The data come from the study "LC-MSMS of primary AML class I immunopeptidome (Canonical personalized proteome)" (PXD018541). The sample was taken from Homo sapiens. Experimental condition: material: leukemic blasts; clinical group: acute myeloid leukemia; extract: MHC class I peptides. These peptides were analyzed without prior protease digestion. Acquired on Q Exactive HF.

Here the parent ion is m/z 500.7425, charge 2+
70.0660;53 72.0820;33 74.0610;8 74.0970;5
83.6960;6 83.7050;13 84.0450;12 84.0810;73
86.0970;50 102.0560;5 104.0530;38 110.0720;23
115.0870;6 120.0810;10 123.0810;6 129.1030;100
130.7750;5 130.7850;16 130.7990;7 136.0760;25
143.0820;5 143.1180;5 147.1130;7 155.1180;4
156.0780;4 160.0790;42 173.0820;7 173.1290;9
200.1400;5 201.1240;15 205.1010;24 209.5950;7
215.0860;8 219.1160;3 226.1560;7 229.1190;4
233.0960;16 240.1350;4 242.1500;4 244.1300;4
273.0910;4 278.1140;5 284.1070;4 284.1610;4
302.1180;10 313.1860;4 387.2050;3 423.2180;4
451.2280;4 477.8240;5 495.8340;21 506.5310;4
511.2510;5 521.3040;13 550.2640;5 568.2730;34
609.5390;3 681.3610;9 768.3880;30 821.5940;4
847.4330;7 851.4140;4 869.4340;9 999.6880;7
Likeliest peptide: MTSLGSYNK (0.99)
PTMs: none | Elemental formula: C42H69N11O15S | Calculated monoisotopic mass: 999.4695 Da | Mass error: +0.9 ppm | Matched intensity: 51% | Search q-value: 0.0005 | Protein match: Sodium- and chloride-dependent taurine transporter (SLC6A6, P31641) | Taxon: Homo sapiens | Observed mass: 999.470 Da
Peak identities:
70.0660;53[?] 72.0820;33[?] 74.0610;8[imm(T)] 74.0970;5[?]
83.6960;6[?] 83.7050;13[?] 84.0450;12[?] 84.0810;73[imm(K-NH3)]
86.0970;50[imm(L/I)] 102.0560;5[?] 104.0530;38[imm(M)] 110.0720;23[?]
115.0870;6[?] 120.0810;10[?] 123.0810;6[?] 129.1030;100[y1-H2O+]
130.7750;5[?] 130.7850;16[?] 130.7990;7[?] 136.0760;25[imm(Y)]
143.0820;5[?] 143.1180;5[?] 147.1130;7[y1+] 155.1180;4[?]
156.0780;4[?] 160.0790;42[?] 173.0820;7[?] 173.1290;9[?]
200.1400;5[?] 201.1240;15[?] 205.1010;24[a2+] 209.5950;7[?]
215.0860;8[b2-H2O+] 219.1160;3[?] 226.1560;7[?] 229.1190;4[?]
233.0960;16[b2+] 240.1350;4[?] 242.1500;4[?] 244.1300;4[y2-NH3+]
273.0910;4[?] 278.1140;5[?] 284.1070;4[?] 284.1610;4[?]
302.1180;10[b3-H2O+] 313.1860;4[?] 387.2050;3[?] 423.2180;4[?]
451.2280;4[?] 477.8240;5[?] 495.8340;21[?] 506.5310;4[?]
511.2510;5[y4+] 521.3040;13[?] 550.2640;5[y5-H2O+] 568.2730;34[y5+]
609.5390;3[?] 681.3610;9[y6+] 768.3880;30[y7+] 821.5940;4[?]
847.4330;7[?] 851.4140;4[?] 869.4340;9[y8+] 999.6880;7[?]